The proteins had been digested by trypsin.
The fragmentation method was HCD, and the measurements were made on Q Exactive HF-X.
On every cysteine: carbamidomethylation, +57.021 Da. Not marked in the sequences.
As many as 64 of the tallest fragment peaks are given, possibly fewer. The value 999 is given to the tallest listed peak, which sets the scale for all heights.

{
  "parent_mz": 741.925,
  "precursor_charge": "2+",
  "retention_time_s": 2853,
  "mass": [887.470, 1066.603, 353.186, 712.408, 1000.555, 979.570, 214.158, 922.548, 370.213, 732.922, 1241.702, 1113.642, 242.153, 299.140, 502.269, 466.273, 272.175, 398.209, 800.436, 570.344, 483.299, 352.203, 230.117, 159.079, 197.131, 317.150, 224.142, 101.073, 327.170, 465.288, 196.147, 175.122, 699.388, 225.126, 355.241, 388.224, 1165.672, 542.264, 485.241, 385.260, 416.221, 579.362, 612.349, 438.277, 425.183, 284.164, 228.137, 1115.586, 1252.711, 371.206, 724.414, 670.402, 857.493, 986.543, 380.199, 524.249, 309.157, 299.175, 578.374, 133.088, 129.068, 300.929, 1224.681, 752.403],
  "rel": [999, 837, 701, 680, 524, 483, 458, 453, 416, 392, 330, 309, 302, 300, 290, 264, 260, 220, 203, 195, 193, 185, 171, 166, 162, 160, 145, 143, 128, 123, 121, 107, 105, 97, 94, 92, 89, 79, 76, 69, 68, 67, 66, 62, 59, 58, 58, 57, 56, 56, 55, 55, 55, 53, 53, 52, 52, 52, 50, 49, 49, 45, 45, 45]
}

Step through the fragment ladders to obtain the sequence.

Precursor: m/z 741.925; charge: 2+; neutral mass: 1481.835 Da.

y-ion series, C-terminus onward, starting at 19.018 (water plus a proton):
y1 175.122: +156.104 = R
y2 272.175: +97.053 = P
y3 385.260: +113.085 = L/I
y5 570.344: +185.084 = possibly A + N, or G + Q
y6 699.388: +129.044 = E
y7 800.436: +101.048 = T
y8 887.470: +87.034 = S
y9 1000.555: +113.085 = L/I
y10 1113.642: +113.087 = L/I
y11 1241.702: +128.060 = Q
How far from the last y ion to MH+? 241.14 = possibly L/I + Q

Starting from a proton (1.007), the b series reads from the N-terminus:
b2 242.153: +241.146 = possibly L/I + Q
b3 370.213: +128.060 = Q
b4 483.299: +113.086 = L/I

Putting the steps together: {241.146}QLLSTE{185.084}LPR. This is not a full sequence. Mass does not tell L from I, so L stands for either.

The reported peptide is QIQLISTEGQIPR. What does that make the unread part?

QI accounts for the 241.146 gap (calc. 241.143).
GQ accounts for the 185.084 gap (calc. 185.080).
Whole peptide: calculated 1481.820 Da, measured 1481.835.

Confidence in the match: near certain, 99%
Fragment annotation: 101.073 is a1, 175.122 is y1, 214.158 is a2, 224.142 is b2-18, 225.126 is b2-17, 242.153 is b2, 272.175 is y2, 299.175 is internal GQI, 352.203 is b3-18, 353.186 is b3-17, 355.241 is internal IQL, 370.213 is b3, 385.260 is y3, 465.288 is b4-18, 466.273 is b4-17, 483.299 is b4, 570.344 is y5, 578.374 is b5-18, 579.362 is b5-17, 612.349 is y11-18^2+, 699.388 is y6, 732.922 is prec-18^2+, 800.436 is y7, 887.470 is y8, 1000.555 is y9, 1113.642 is y10, 1224.681 is y11-17, 1241.702 is y11
Probably mixed in: TGASVSGPIPLPTER [z=2] - 159.079 is b2, 230.117 is b3, 317.150 is b4, 416.221 is b5, 502.269 is y4, 712.408 is y6, 922.548 is y8, 979.570 is y9, 1066.603 is y10, 1165.672 is y11, 1252.711 is y12